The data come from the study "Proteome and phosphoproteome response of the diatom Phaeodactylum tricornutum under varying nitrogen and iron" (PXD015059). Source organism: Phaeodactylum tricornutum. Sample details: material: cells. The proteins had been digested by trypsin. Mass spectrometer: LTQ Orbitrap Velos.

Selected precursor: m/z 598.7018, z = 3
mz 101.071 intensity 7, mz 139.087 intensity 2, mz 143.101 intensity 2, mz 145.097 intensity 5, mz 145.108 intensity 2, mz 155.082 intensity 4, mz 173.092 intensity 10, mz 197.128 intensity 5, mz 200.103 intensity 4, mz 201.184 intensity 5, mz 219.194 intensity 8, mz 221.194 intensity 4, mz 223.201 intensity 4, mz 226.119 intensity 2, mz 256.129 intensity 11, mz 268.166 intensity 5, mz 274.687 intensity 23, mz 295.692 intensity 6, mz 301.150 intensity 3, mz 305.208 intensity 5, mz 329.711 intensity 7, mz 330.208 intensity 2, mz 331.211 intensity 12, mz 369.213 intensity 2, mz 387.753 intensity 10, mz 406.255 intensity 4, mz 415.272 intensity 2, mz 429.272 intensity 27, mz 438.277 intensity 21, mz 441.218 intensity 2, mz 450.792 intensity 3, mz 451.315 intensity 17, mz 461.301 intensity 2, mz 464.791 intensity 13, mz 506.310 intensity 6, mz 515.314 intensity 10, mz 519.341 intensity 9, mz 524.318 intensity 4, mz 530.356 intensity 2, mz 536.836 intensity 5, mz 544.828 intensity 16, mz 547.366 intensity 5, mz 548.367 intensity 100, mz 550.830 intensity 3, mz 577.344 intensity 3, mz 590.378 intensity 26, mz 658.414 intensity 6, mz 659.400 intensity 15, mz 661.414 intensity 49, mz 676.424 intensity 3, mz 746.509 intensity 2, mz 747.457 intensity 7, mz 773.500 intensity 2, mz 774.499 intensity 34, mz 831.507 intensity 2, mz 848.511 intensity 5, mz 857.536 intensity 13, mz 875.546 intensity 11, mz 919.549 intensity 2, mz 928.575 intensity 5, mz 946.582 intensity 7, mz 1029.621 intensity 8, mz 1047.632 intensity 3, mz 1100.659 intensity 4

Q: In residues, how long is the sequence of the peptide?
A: Its length is 12 residues.

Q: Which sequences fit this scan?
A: (+304.21)-TLAALTATAQPK(+304.21) (99%)

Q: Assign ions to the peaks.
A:
101.071,imm. Q
145.097,int. TA-CO
155.082,int. TA-H2O
173.092,int. TA
200.103,int. AQ
226.119,int. QP
274.687,y2²⁺
301.150,int. TAQ
305.208,tag ion
406.255,b1
451.315,y1
519.341,b2
530.356,y2-H2O
548.367,y2
590.378,b3
658.414,y3-H2O
659.400,y3-NH3
661.414,b4
676.424,y3
747.457,y4
774.499,b5
848.511,y5
857.536,b6-H2O
875.546,b6
919.549,y6
928.575,b7-H2O
946.582,b7
1029.621,b8-H2O
1047.632,b8
1100.659,b9-H2O

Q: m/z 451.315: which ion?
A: The peak at m/z 451.315 belongs to y1, i.e. the last residue (K), charge 1+.

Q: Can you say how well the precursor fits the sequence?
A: The mass error is -2.0 ppm, as the calculated m/z is 598.7030.

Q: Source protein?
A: acetylornithine transaminase (PHATRDRAFT_50577, B7GEJ6), residues 200 to 211.